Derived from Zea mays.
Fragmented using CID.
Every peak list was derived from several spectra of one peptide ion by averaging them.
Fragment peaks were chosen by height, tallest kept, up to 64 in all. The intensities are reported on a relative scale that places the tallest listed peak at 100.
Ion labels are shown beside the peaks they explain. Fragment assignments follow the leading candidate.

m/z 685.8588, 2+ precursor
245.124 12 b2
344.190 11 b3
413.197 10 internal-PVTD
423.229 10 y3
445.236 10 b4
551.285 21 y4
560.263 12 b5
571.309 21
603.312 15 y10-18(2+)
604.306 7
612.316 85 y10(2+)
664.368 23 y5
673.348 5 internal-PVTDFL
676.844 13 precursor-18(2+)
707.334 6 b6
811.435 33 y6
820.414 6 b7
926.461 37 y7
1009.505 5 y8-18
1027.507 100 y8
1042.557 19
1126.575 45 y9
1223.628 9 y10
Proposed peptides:
1. FPVTDFLQTFR (prob. 0.99)
PTMs: none
Chemical formula: C66H95N15O17
Theoretical neutral mass: 1369.7030 Da
Stretches of unproven order: T9-R11